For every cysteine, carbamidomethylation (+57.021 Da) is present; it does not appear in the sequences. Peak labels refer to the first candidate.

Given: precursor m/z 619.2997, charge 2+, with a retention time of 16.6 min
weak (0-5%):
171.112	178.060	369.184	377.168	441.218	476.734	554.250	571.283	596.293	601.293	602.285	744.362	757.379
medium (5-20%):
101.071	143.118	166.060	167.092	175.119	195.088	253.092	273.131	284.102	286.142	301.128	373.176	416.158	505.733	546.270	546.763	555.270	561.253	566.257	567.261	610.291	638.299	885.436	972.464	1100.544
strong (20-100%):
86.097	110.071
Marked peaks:
ion	m/z
y(1) +R	175.119
y(3) +SE(-18.01)	373.176
y(5) +GH	567.261
y(6) +A	638.299
y(7)^2 +D	377.168
y(10)^2 +SGL	505.733
b(10)^2	476.734
y(11)-17^2	561.253
parent-18^2	610.291
GL-28 internal	143.118
GH-28 internal	167.092
GL internal	171.112
GH internal	195.088
imm. L/I	86.097
imm. Q	101.071
imm. H	110.071
Sequences that fit:
1) VQSGLDAGHSE(-18.01)R: 45%
2) VQSGLDAGHS(-18.01)ER: 25%

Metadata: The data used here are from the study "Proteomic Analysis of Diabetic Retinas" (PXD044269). Source organism: Mus musculus. Sample details: strain: C57BL/6J; material: retina; extract: global proteome (no glycan enrichment). Protease: trypsin. Precursors were fragmented using HCD; instrument: LTQ Orbitrap Velos.